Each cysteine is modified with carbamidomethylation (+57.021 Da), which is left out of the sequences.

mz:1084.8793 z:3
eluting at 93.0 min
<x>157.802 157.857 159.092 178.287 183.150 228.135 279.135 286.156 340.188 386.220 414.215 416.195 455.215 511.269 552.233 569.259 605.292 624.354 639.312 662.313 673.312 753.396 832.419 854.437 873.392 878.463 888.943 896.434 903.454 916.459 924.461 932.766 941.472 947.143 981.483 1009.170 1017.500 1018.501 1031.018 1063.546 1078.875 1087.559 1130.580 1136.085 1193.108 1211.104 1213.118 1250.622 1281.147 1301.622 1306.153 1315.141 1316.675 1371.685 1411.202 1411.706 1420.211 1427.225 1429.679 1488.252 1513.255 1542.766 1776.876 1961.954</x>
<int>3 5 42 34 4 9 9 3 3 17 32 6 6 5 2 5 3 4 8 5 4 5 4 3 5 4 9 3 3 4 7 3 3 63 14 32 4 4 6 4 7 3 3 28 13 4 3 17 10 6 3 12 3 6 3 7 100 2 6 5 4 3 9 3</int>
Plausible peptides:
* AGVWPLEDNPLVNAPHIQSELVAEWAHPY: firm
Modifications: none; Chemical formula: C151H218N38O43; Theoretical neutral mass: 3251.6040 Da; Protein's organism: Escherichia coli; Cleavage: one end was not made by the enzyme; Order not shown by the fragments: A1-V3, P15-H16, S19-V22, A23-E24, W25-A26, P28-Y29
Ion assignments: 159.092 immonium W, 228.135 b3+, 279.135 y2+, 286.156 int(VW), 340.188 int(PLE), 386.220 a4+, 414.215 b4+, 416.195 y3+, 455.215 int(PLED), 511.269 b5+, 569.259 int(PLEDN), 624.354 b6+, 673.312 y5+, 753.396 b7+, 873.392 y7+, 888.943 y15++, 924.461 y16++, 981.483 y17++, 1009.170 y26+++, 1031.018 y18++, 1078.875 p-H2O+++, 1087.559 y19++, 1136.085 y20++, 1193.108 y21++, 1250.622 y22++, 1301.622 y11+, 1315.141 y23++, 1371.685 y24++, 1411.202 y25-H2O++, 1411.706 y25-NH3++, 1420.211 y25++, 1429.679 y12+, 1513.255 y26++, 1542.766 y13+, 1776.876 y15+, 1961.954 y17+

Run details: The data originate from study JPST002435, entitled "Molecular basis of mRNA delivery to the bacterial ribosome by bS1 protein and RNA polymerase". The biological source of the sample is Escherichia coli. Recorded for this sample: fraction: peptide SEC fraction 7. The proteins were cleaved with trypsin. Fragmentation: HCD; instrument: Orbitrap Fusion Lumos.